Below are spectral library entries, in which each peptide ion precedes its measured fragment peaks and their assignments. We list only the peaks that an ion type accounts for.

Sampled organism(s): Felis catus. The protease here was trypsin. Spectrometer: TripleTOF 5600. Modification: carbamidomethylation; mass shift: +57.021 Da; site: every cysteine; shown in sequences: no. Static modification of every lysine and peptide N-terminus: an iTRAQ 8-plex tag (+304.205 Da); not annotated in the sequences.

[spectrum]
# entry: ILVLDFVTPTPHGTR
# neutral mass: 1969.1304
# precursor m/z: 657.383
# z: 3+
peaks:
	110.07  184 = imm. H
	158.09  46 = y1-NH3
	175.12  121 = y1
	185.16  41 = int LV-CO
	213.16  70 = int LV
	229.12  112 = int LD
	316.16  46 = y3-NH3
	328.19  67 = int VLD
	333.19  119 = y3
	390.30  144 = a1
	418.29  938 = b1
	463.22  40 = int DFVT
	470.25  107 = y4
	503.38  77 = a2
	531.38  744 = b2
	550.27  69 = y5-NH3
	567.30  437 = y5
	630.45  48 = b3
	668.36  41 = y6
	743.54  108 = b4
	747.39  42 = y7-H2O
	748.37  67 = y7-NH3
	765.40  896 = y7
	858.55  1000 = b5
	866.44  181 = y8
	965.51  58 = y9
	1005.62  125 = b6
	1104.68  52 = b7
Probability correct: 99%

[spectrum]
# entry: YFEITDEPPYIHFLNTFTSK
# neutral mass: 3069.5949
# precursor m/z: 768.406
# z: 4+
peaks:
	102.06  96 = imm. E
	110.07  147 = imm. H
	136.07  208 = imm. Y
	358.18  186 = int PPY
	440.28  134 = a1
	451.32  244 = y1
	468.27  914 = b1
	538.34  215 = y2
	587.35  96 = a2
	615.34  576 = b2
	639.41  254 = y3
	744.38  1000 = b3
	755.38  100 = int PPYIHF
	786.48  101 = y4
	829.45  78 = y11-NH3++
	839.46  91 = b4-H2O
	857.47  221 = b4
	887.51  87 = y5
	940.49  73 = b5-H2O
	958.52  78 = b5
	983.54  115 = y6-H2O
	1055.54  86 = b6-H2O
	1073.55  179 = b6
	1114.63  73 = y7
	1202.59  188 = b7
	1243.69  65 = y8-H2O
	1398.75  69 = y9
	1851.00  71 = y13-H2O
	1869.03  229 = y13
Probability correct: 99%

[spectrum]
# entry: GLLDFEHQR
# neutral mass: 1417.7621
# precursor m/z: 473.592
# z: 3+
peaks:
	110.07  301 = imm. H
	158.09  43 = y1-NH3
	175.12  205 = y1
	286.15  84 = y2-NH3
	303.18  155 = y2
	362.23  1000 = b1
	414.18  62 = int FEH
	440.23  282 = y3
	447.32  294 = a2
	475.32  497 = b2
	529.20  32 = int DFEH
	551.27  34 = y4-H2O
	552.24  45 = y4-NH3
	569.27  101 = y4
	588.41  52 = b3
	703.44  92 = b4
	716.33  169 = y5
	831.38  179 = y6
	944.46  42 = y7
Probability correct: 99%

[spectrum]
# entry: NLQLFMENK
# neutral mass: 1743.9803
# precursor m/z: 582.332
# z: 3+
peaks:
	101.07  59 = imm. Q
	104.05  75 = imm. M
	391.26  57 = a1
	419.25  786 = b1
	451.31  472 = y1
	504.34  157 = a2
	532.34  242 = b2
	565.36  107 = y2
	632.40  74 = a3
	643.37  52 = b3-NH3
	660.40  1000 = b3
	676.40  74 = y3-H2O
	694.41  112 = y3
	825.44  92 = y4
	920.54  109 = b5
	972.52  51 = y5
Probability correct: 99%

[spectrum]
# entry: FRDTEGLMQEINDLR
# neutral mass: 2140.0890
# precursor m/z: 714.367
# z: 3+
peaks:
	104.06  87 = imm. M
	158.10  111 = y1-NH3
	175.12  440 = y1
	271.18  100 = y2-NH3
	288.20  1000 = y2
	305.21  139 = tag ion
	343.16  130 = int IND
	505.77  124 = b6++
	517.28  124 = y4
	591.36  87 = b2-NH3
	630.36  100 = y5
	723.41  118 = b3
	742.38  109 = y6-NH3
	759.40  156 = y6
	870.42  170 = y7-NH3
	992.51  94 = b6-H2O
	1010.55  136 = b6
	1018.51  183 = y8
	1123.62  212 = b7
	1254.65  127 = b8
Probability correct: 99%

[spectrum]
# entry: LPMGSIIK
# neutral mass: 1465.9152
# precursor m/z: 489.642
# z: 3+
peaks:
	286.12  55 = int PMG
	305.21  194 = tag ion
	390.30  105 = a1
	418.29  1000 = b1
	451.31  497 = y1
	515.35  33 = b2
	564.40  282 = y2
	618.38  14 = a3
	646.39  25 = b3
	677.49  16 = y3
	703.41  55 = b4
	762.45  19 = a5
	772.43  122 = b5-H2O
	790.45  34 = b5
	821.54  24 = y5
	903.53  19 = b6
Probability correct: 99%